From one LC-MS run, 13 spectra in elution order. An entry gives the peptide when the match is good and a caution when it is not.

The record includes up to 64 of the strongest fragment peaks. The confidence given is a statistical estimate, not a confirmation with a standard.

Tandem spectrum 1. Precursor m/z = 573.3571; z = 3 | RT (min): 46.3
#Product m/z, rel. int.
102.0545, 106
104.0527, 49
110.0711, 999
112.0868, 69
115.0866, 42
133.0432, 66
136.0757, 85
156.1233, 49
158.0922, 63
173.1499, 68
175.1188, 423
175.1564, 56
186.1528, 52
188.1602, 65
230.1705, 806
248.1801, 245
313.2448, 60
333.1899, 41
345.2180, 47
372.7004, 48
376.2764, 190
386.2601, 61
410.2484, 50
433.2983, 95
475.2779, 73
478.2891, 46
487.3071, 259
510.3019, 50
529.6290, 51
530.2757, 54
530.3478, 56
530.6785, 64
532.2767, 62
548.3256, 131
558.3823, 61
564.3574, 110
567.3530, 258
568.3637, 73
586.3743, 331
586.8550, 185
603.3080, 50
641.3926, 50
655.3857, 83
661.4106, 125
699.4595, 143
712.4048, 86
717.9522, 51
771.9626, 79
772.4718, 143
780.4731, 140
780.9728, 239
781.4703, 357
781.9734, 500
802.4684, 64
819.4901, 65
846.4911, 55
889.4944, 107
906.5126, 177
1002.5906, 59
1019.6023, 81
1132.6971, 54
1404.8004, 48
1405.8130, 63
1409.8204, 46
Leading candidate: EK[TMT6plex]VLLSSAK[TMT6plex]ER
Conf.: 0.99
PTMs: a TMT 6/10/11-plex tag on K2 and a TMT 6/10/11-plex tag on K9
From protein: Albumin (ALB, P49822)
Residues whose order the peaks leave open: E1-K2, S7-A8, K9-E10
Peak labels:
102.0545	a1
112.0868	imm R-NH3
158.0922	y1-NH3
175.1188	y1
230.1705	intact tag
410.2484	y5^2
487.3071	b2
510.3019	y7^2
558.3823	a3
567.3530	precursor-H2O^3
568.3637	b3-H2O
586.3743	b3
661.4106	y3
699.4595	b4
772.4718	b10^2
802.4684	y5-NH3
819.4901	y5
889.4944	y6-NH3
906.5126	y6
1002.5906	y7-NH3
1019.6023	y7
1132.6971	y8

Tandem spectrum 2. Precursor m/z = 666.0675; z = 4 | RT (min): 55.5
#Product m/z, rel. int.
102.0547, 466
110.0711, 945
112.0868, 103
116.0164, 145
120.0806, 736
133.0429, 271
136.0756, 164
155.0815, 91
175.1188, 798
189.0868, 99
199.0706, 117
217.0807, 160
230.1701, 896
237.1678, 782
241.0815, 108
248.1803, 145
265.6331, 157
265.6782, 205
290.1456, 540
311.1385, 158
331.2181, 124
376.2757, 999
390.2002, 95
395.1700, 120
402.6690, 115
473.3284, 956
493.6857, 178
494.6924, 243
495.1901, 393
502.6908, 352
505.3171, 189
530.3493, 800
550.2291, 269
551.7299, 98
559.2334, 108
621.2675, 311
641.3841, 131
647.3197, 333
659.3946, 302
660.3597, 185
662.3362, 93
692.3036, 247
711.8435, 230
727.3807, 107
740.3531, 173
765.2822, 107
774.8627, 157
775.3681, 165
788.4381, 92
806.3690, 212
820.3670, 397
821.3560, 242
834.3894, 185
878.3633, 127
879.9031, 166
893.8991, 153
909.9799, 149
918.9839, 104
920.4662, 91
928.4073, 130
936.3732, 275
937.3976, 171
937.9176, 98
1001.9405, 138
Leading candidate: [TMT6plex]-C[Carbamidomethyl]C[Carbamidomethyl]AAEN[Deamidated]K[TMT6plex]EGC[Carbamidomethyl]FSEEGPK[TMT6plex]
Conf.: 0.98
PTMs: a TMT 6/10/11-plex tag on the N-terminus, carbamidomethylation on C1, carbamidomethylation on C2, deamidation on N6, a TMT 6/10/11-plex tag on K7, carbamidomethylation on C10 and a TMT 6/10/11-plex tag on K17
From protein: Albumin (ALB, P49822)
Residues whose order the peaks leave open: none
Peak labels:
102.0547	imm E
120.0806	imm F
133.0429	imm C(cam)
155.0815	int. GP
189.0868	int. SE-CO
199.0706	int. SE-H2O
217.0807	int. SE
230.1701	intact tag
237.1678	y2^2
265.6782	y3^2
376.2757	y1
390.2002	b1
473.3284	y2
530.3493	y3
550.2291	b2
621.2675	b3
641.3841	y4-H2O
647.3197	b7^2
659.3946	y4
692.3036	b4
711.8435	b8^2
740.3531	b9^2
788.4381	y5
820.3670	b10^2
821.3560	b5
893.8991	b11^2
928.4073	b12-H2O^2
936.3732	b6
1001.9405	b13^2

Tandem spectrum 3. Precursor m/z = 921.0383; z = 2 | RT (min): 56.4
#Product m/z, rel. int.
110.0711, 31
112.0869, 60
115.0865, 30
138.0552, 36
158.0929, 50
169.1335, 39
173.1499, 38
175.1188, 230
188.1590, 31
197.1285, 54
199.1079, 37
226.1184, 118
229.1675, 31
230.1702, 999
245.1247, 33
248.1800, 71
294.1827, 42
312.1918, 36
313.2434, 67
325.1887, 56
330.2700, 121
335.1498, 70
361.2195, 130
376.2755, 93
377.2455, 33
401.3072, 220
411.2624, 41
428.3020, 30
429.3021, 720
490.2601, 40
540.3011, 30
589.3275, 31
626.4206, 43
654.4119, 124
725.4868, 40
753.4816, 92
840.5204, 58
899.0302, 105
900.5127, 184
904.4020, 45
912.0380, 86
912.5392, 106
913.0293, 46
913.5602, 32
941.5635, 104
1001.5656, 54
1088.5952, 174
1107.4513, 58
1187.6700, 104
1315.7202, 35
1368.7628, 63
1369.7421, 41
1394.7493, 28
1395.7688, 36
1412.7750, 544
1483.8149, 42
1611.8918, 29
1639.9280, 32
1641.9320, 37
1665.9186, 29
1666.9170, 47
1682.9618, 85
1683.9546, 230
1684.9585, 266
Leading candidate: K[TMT6plex]APQVSTPTLVEVSR
Conf.: 0.70
Other contenders: [TMT6plex]-KAPQVSTPTLVEVSR [0.30]
The doubt is over which residue is modified.
From protein: Albumin (ALB, P49822)
Peak labels under the best match:
112.0869	imm R-NH3
158.0929	y1-NH3
175.1188	y1
199.1079	int. TP
226.1184	int. PQ
230.1702	intact tag
245.1247	y2-NH3
294.1827	int. PTL-H2O
312.1918	int. PTL
325.1887	int. PQV
330.2700	a1
361.2195	y3
401.3072	a2
411.2624	int. PTLV
429.3021	b2
490.2601	y4
540.3011	int. PTLVE
589.3275	y5
626.4206	a4
654.4119	b4
725.4868	a5
753.4816	b5
840.5204	b6
900.5127	y8
912.0380	precursor-H2O^2
912.5392	precursor-H2O^2 M+1
941.5635	b7
1001.5656	y9
1088.5952	y10
1187.6700	y11
1315.7202	y12
1394.7493	y13-H2O
1412.7750	y13
1483.8149	y14

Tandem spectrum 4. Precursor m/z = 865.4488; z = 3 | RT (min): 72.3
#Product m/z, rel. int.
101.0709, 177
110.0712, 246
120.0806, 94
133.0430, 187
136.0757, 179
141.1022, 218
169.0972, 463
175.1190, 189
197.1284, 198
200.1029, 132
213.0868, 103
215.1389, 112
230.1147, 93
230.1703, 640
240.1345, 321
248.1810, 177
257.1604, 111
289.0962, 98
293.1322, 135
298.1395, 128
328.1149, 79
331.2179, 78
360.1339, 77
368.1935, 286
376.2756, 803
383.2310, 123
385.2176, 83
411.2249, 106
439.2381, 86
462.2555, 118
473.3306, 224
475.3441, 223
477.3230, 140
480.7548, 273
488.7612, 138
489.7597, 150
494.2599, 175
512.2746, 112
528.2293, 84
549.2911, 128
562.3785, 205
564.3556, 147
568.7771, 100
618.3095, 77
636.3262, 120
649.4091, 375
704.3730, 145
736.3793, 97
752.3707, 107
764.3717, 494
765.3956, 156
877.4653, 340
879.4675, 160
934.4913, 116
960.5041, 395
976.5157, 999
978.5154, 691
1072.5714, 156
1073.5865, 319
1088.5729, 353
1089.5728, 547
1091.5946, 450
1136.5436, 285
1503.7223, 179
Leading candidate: [TMT6plex]-TMSSQLTLPAAQC[Carbamidomethyl]PDDSSVK[TMT6plex]
Conf.: 0.99
PTMs: a TMT 6/10/11-plex tag on the N-terminus, carbamidomethylation on C13 and a TMT 6/10/11-plex tag on K20
Residues whose order the peaks leave open: Q5-L6, P9-Q12
Peak labels:
101.0709	imm Q
133.0430	imm C(cam)
141.1022	int. PA-CO
169.0972	int. PA
197.1284	int. LT-H2O
200.1029	int. AQ
213.0868	int. PD
215.1389	int. LT
230.1703	intact tag
240.1345	int. PAA
289.0962	int. QC[Carbamidomethyl]
328.1149	int. PDD
331.2179	b1
360.1339	int. AQC[Carbamidomethyl]
368.1935	int. PAAQ
376.2756	y1
383.2310	int. TLPA
462.2555	b2
475.3441	y2
488.7612	y7^2
549.2911	b3
562.3785	y3
568.7771	y8^2
618.3095	b4-H2O
636.3262	b4
649.4091	y4
752.3707	y12^2
877.4653	b6
879.4675	y6
960.5041	b7-H2O
976.5157	y7
978.5154	b7
1073.5865	b8-H2O
1091.5946	b8
1136.5436	y8
1503.7223	y12

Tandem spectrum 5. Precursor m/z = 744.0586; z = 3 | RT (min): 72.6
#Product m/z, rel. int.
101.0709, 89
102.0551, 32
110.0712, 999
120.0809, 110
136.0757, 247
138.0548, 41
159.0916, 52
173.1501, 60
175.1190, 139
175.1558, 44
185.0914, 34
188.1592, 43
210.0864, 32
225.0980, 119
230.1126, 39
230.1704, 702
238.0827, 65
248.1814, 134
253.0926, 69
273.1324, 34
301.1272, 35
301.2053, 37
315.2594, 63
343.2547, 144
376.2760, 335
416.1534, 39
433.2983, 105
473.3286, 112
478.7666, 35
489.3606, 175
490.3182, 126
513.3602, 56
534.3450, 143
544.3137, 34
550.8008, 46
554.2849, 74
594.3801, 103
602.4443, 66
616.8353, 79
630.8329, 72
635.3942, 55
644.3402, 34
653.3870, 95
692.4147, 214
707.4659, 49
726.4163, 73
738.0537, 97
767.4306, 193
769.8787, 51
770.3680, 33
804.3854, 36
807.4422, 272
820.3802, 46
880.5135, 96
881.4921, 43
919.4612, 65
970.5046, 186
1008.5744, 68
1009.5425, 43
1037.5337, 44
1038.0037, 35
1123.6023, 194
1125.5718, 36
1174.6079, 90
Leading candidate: [TMT6plex]-IFYNLQN[Deamidated]HYDGTTGK[TMT6plex]
Conf.: 0.95
PTMs: a TMT 6/10/11-plex tag on the N-terminus, deamidation on N7 and a TMT 6/10/11-plex tag on K15
Residues whose order the peaks leave open: none
Peak labels:
101.0709	imm Q
110.0712	imm H
120.0809	imm F
136.0757	imm Y
225.0980	int. N[Deamidated]H-CO
230.1704	intact tag
253.0926	int. N[Deamidated]H
273.1324	int. HY-CO
301.1272	int. HY
315.2594	a1
343.2547	b1
376.2760	y1
433.2983	y2
490.3182	b2
534.3450	y3
554.2849	y8^2
630.8329	b8^2
635.3942	y4
653.3870	b3
692.4147	y5
738.0537	precursor-H2O^3
767.4306	b4
769.8787	b10^2
807.4422	y6
880.5135	b5
970.5046	y7
1008.5744	b6
1123.6023	b7

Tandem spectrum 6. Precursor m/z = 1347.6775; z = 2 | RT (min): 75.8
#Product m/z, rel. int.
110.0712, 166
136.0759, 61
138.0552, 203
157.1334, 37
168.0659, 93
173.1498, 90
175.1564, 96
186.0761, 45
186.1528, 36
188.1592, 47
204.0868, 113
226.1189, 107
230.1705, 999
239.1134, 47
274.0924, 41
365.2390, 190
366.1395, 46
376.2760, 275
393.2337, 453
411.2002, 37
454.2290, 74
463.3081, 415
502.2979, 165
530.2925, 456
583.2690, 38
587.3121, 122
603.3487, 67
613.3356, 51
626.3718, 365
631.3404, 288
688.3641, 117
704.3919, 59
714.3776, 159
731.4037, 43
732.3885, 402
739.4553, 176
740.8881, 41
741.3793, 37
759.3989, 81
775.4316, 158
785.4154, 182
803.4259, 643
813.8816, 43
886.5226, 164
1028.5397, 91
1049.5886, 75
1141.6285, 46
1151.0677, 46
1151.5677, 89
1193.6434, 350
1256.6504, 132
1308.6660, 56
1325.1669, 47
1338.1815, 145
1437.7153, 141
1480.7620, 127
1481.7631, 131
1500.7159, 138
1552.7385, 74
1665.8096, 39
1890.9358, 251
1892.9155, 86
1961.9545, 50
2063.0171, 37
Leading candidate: [TMT6plex]-YHTTAPQLDEDGSYFLYSK[TMT6plex] at M+1
Conf.: 0.99
PTMs: a TMT 6/10/11-plex tag on the N-terminus and a TMT 6/10/11-plex tag on K19
Residues whose order the peaks leave open: P6-Q7, G12-S13
Peak labels:
110.0712	imm H
136.0759	imm Y
226.1189	int. PQ
230.1705	intact tag
239.1134	int. HT
365.2390	a1
376.2760	y1
393.2337	b1
411.2002	int. HTTA
454.2290	int. PQLD
463.3081	y2
502.2979	a2
530.2925	b2
583.2690	int. PQLDE
603.3487	a3
613.3356	b3-H2O
626.3718	y3
631.3404	b3
704.3919	a4
714.3776	b4-H2O
732.3885	b4
739.4553	y4
775.4316	a5
785.4154	b5-H2O
803.4259	b5
813.8816	b13-H2O^2
886.5226	y5
1028.5397	b7
1049.5886	y6
1141.6285	b8
1151.0677	y18^2
1151.5677	y18^2 M+1
1193.6434	y8
1256.6504	b9
1308.6660	y9
1338.1815	precursor-H2O^2
1437.7153	y10
1500.7159	b11
1552.7385	y11
1665.8096	y12
1890.9358	y14
1961.9545	y15
2063.0171	y16

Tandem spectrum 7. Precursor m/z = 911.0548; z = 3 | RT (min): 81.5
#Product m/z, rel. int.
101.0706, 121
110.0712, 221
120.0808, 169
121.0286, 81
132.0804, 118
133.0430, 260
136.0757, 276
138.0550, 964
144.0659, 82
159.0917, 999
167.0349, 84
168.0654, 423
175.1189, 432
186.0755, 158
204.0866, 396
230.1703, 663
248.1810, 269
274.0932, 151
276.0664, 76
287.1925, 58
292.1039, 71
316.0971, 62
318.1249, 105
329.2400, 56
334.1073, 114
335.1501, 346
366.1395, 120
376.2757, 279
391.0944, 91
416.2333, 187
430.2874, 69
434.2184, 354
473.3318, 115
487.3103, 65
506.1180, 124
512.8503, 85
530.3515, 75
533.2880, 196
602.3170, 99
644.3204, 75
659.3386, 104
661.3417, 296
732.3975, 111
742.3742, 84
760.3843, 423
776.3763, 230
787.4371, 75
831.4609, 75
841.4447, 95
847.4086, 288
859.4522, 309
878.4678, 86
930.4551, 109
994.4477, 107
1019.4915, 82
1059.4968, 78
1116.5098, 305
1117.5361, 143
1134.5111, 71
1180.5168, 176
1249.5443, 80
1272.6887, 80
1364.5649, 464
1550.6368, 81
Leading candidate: [TMT6plex]-GEWGTVC[Carbamidomethyl]DDDWGEM[Oxidation]ADQVVC[Carbamidomethyl]R at M+1
Conf.: 0.99
PTMs: a TMT 6/10/11-plex tag on the N-terminus, carbamidomethylation on C7, oxidation on M14 and carbamidomethylation on C20
From protein: Apoptosis inhibitor of macrophage (CD5L, W8VYQ1)
Residues whose order the peaks leave open: G12-E13
Peak labels:
101.0706	imm Q
133.0430	imm C(cam)
159.0917	imm W
175.1189	y1
230.1703	intact tag
276.0664	int. C[Carbamidomethyl]D
287.1925	b1
316.0971	int. GEM[Oxidation]-H2O
318.1249	y2-NH3
334.1073	int. GEM[Oxidation]
335.1501	y2
391.0944	int. C[Carbamidomethyl]DD
416.2333	b2
434.2184	y3
506.1180	int. C[Carbamidomethyl]DDD
533.2880	y4
602.3170	b3
644.3204	y5-NH3
659.3386	b4
661.3417	y5
742.3742	b5-H2O
760.3843	b5
776.3763	y6
831.4609	a6
841.4447	b6-H2O
847.4086	y7
859.4522	b6
994.4477	y8
1019.4915	b7
1059.4968	y9-CH4SO
1116.5098	b8-H2O
1134.5111	b8
1180.5168	y10
1249.5443	b9
1364.5649	b10
1550.6368	b11

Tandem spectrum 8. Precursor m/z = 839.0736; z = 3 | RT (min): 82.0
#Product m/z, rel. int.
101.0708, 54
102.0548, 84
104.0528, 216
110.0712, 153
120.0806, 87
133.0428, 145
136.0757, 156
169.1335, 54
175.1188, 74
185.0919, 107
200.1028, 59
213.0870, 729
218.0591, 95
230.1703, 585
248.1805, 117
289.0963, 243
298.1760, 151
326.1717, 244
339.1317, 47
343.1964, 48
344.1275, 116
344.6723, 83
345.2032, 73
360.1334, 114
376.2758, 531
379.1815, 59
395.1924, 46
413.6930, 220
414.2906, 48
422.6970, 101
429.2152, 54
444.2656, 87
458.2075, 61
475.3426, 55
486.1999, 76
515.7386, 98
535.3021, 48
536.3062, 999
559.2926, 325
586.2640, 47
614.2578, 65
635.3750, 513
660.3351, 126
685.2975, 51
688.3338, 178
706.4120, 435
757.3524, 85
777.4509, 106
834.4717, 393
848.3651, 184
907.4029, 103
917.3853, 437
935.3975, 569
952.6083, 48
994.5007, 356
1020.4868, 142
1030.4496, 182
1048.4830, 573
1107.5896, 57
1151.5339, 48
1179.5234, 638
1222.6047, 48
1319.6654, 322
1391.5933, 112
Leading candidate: [TMT6plex]-DVDEC[Carbamidomethyl]SIM[Oxidation]PDIC[Carbamidomethyl]GAAVC[Carbamidomethyl]K[TMT6plex] at M+1
Conf.: 0.85
PTMs: a TMT 6/10/11-plex tag on the N-terminus, carbamidomethylation on C5, oxidation on M8, carbamidomethylation on C12, carbamidomethylation on C17 and a TMT 6/10/11-plex tag on K18
Residues whose order the peaks leave open: D1-V2
Peak labels:
102.0548	imm E
104.0528	imm M
133.0428	imm C(cam)
185.0919	int. PD-CO
200.1028	int. GAA
213.0870	int. PD
218.0591	int. C[Carbamidomethyl]G
230.1703	intact tag
289.0963	int. C[Carbamidomethyl]GA
326.1717	int. PDI
360.1334	int. C[Carbamidomethyl]GAA
376.2758	y1
444.2656	b2
486.1999	int. PDIC[Carbamidomethyl]
536.3062	y2
559.2926	b3
614.2578	int. PDIC[Carbamidomethyl]GA
635.3750	y3
660.3351	y10^2
688.3338	b4
706.4120	y4
777.4509	y5
834.4717	y6
848.3651	b5
907.4029	a6
917.3853	b6-H2O
935.3975	b6
994.5007	y7
1020.4868	a7
1048.4830	b7
1107.5896	y8
1222.6047	y9
1319.6654	y10

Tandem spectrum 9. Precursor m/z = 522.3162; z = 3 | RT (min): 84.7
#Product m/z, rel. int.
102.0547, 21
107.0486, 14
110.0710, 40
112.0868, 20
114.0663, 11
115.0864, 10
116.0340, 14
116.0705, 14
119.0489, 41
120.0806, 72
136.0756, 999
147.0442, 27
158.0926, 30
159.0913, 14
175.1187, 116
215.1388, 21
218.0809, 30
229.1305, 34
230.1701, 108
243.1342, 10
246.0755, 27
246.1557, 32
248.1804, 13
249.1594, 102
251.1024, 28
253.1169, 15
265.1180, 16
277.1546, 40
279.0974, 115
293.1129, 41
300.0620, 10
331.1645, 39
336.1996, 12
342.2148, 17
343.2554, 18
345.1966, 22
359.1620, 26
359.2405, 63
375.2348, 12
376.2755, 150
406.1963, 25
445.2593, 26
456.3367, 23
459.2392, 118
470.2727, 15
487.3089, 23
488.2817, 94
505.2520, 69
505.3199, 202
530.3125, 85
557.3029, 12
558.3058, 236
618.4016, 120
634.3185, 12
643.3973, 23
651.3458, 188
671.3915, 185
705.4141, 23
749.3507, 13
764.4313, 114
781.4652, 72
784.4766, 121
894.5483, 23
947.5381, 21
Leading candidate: [TMT6plex]-N[Deamidated]NVILYLEK[TMT6plex]
Conf.: 0.95
PTMs: a TMT 6/10/11-plex tag on the N-terminus, deamidation on N1 and a TMT 6/10/11-plex tag on K9
From protein: Complement C3 (C3, A0A8C0NYP3)
Residues whose order the peaks leave open: none
Peak labels:
102.0547	imm E
136.0756	imm Y
215.1388	int. LE-CO
230.1701	intact tag
243.1342	int. LE
249.1594	int. LY-CO
277.1546	int. LY
345.1966	b1
376.2755	y1
406.1963	int. YLE
459.2392	b2
487.3089	y2-H2O
505.3199	y2
530.3125	a3
558.3058	b3
618.4016	y3
643.3973	a4
671.3915	b4
764.4313	y4-NH3
781.4652	y4
784.4766	b5
894.5483	y5
947.5381	b6

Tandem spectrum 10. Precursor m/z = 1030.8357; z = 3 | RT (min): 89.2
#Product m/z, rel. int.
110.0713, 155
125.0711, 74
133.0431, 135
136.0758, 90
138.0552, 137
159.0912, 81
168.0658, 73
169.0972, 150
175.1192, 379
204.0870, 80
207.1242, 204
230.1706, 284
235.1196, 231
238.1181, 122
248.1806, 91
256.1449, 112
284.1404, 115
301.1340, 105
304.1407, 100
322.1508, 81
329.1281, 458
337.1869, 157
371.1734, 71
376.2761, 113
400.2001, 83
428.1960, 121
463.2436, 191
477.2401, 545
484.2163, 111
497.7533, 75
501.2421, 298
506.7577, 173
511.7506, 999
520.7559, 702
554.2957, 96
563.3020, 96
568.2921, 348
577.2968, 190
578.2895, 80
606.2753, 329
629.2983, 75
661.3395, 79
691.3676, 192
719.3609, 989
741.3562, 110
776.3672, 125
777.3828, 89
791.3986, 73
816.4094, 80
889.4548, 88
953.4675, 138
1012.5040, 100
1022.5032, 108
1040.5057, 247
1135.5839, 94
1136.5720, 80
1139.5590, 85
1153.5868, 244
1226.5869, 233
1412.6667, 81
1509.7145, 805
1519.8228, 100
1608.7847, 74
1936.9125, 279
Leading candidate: [TMT6plex]-EC[Carbamidomethyl]SLPHSIPAC[Carbamidomethyl]VPWSSYLFQPNDR at M+1
Conf.: 0.99
PTMs: a TMT 6/10/11-plex tag on the N-terminus, carbamidomethylation on C2 and carbamidomethylation on C11
From protein: Complement factor I (CFI, A0A8I3Q318)
Residues whose order the peaks leave open: E1-S3, P9-A10, S16-Y17, P21-D23
Peak labels:
110.0713	imm H
133.0431	imm C(cam)
136.0758	imm Y
159.0912	imm W
169.0972	int. PA
175.1192	y1
207.1242	int. PH-CO
230.1706	intact tag
235.1196	int. PH
256.1449	int. PW-CO
284.1404	int. PW
304.1407	int. PHS-H2O
322.1508	int. PHS
329.1281	int. PAC[Carbamidomethyl]
371.1734	int. PWS
428.1960	int. PAC[Carbamidomethyl]V
477.2401	b6^2
484.2163	y4-NH3
501.2421	y4
511.7506	b7-H2O^2
520.7559	b7^2
568.2921	b8-H2O^2
577.2968	b8^2
578.2895	a3
606.2753	b3
629.2983	y5
661.3395	b10^2
691.3676	a4
719.3609	b4
741.3562	b11^2
776.3672	y6
816.4094	b5
889.4548	y7
953.4675	b6
1012.5040	a7
1022.5032	b7-H2O
1040.5057	b7
1135.5839	b8-H2O
1139.5590	y9
1153.5868	b8
1226.5869	y10
1412.6667	y11
1509.7145	y12
1608.7847	y13
1936.9125	y16

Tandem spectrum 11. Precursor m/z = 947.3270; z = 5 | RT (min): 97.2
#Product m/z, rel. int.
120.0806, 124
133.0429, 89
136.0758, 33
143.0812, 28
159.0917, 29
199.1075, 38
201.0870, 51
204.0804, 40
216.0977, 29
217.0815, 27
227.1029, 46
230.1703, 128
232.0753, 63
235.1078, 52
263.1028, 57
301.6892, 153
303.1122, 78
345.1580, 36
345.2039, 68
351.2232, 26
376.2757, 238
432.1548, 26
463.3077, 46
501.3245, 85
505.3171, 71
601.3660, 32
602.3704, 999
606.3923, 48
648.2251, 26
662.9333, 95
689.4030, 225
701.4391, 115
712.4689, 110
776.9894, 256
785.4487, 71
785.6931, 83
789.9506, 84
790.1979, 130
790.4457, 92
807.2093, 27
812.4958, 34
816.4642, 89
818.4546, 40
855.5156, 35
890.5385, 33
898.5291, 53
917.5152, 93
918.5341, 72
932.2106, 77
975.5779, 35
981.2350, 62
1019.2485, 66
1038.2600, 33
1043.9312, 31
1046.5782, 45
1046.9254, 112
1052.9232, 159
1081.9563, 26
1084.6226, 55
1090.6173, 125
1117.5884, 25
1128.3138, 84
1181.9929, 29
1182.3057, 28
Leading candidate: [TMT6plex]-DTVVK[TMT6plex]PLLVEPEGIEK[TMT6plex]EETFNTLLC[Carbamidomethyl]AAETDVPEK[TMT6plex] at M+2
Conf.: 0.95
PTMs: a TMT 6/10/11-plex tag on the N-terminus, a TMT 6/10/11-plex tag on K5, a TMT 6/10/11-plex tag on K16, carbamidomethylation on C25 and a TMT 6/10/11-plex tag on K34
From protein: Pregnancy zone protein-like (LOC611458, A0A8P0NTM6)
Residues whose order the peaks leave open: D1-K5, P6-L7, P11-K16, C25-A26, A27-E28
Peak labels:
120.0806	imm F
133.0429	imm C(cam)
143.0812	int. AA
199.1075	int. EP-CO
201.0870	int. AE
204.0804	int. C[Carbamidomethyl]A-CO
216.0977	int. NT
217.0815	int. TD
227.1029	int. EP
230.1703	intact tag
232.0753	int. C[Carbamidomethyl]A
301.6892	y3^2
303.1122	int. C[Carbamidomethyl]AA
345.1580	int. LC[Carbamidomethyl]A
351.2232	y4^2
376.2757	y1
432.1548	int. C[Carbamidomethyl]AAE
501.3245	b5^2
505.3171	y2
602.3704	y3
606.3923	b7^2
662.9333	b8^2
701.4391	y4
712.4689	b9^2
776.9894	b10^2
812.4958	b16^3
816.4642	y5
855.5156	b17^3
898.5291	b18^3
917.5152	y6
932.2106	b19^3
981.2350	b20^3
1019.2485	b21^3
1052.9232	b22^3
1090.6173	b23^3
1117.5884	y8
1128.3138	b24^3

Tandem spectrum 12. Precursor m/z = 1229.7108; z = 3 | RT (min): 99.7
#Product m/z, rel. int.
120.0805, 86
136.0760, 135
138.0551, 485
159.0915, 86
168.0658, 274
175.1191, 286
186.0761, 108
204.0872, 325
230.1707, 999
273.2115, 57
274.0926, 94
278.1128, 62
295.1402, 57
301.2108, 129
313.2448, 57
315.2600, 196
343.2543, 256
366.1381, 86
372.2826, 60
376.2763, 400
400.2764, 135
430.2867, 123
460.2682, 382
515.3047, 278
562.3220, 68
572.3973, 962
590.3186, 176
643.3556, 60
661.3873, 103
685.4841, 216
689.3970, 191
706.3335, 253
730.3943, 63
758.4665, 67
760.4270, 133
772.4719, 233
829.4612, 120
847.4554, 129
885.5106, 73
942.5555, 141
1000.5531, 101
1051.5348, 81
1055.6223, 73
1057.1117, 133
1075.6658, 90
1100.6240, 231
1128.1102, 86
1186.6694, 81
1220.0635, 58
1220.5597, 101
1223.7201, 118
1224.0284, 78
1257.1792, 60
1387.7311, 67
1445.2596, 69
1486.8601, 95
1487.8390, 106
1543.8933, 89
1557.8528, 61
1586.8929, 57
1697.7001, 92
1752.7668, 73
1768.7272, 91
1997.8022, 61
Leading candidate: [TMT6plex]-AVDQSVLLMK[TMT6plex]PETELSPQSVYNLLPVK[TMT6plex] at M+1
Conf.: 0.95
PTMs: a TMT 6/10/11-plex tag on the N-terminus, a TMT 6/10/11-plex tag on K10 and a TMT 6/10/11-plex tag on K27
Residues whose order the peaks leave open: P11-E12, T13-E14, P17-V20, N22-L23, P25-V26
Peak labels:
136.0760	imm Y
230.1707	intact tag
273.2115	a1
301.2108	b1
372.2826	a2
376.2763	y1
400.2764	b2
515.3047	b3
572.3973	y3
643.3556	b4
685.4841	y4
730.3943	b5
772.4719	b10^2
829.4612	b6
885.5106	b12^2
942.5555	b7
1000.5531	b14^2
1055.6223	b8
1057.1117	b15^2
1075.6658	y7
1100.6240	b16^2
1186.6694	b9
1223.7201	precursor-NH3^3
1387.7311	b21^2
1486.8601	y11
1557.8528	b24^2

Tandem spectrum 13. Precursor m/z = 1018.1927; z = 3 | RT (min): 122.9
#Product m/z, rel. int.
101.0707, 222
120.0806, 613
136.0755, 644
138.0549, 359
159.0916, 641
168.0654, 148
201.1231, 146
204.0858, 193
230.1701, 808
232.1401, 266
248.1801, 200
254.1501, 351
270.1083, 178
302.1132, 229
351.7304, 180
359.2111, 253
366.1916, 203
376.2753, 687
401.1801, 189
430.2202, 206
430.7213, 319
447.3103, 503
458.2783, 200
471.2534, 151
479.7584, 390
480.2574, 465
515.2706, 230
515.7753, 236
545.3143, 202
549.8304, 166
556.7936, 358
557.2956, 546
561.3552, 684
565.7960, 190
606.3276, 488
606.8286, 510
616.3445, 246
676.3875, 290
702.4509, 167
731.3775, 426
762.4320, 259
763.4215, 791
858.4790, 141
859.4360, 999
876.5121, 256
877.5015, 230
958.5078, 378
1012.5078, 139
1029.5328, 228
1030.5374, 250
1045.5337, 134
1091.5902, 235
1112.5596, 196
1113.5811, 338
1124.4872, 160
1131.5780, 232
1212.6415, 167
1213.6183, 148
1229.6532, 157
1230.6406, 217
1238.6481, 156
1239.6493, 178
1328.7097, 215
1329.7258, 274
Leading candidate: [TMT6plex]-K[TMT6plex]DPEGLFLQDNIVAEFSVDEN[Deamidated]GR at M+1
Conf.: 0.30
Peak labels:
101.0707	imm Q
120.0806	imm F
230.1701	intact tag
232.1401	y2
351.7304	b2^2
549.8304	b6^2
702.4509	b2
858.4790	b11^2
1124.4872	y10

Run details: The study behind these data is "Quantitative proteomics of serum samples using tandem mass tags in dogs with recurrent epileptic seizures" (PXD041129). Organism of origin: Canis lupus. Serum proteins reduced, alkylated, acetone precipitated, trypsin digested, TMT six-plex labeled, combined with internal standard pool; nanoLC C18 120 min gradient, Q Exactive Plus DDA Top8. Conditions of this sample: material: serum. The enzyme used for digestion was trypsin.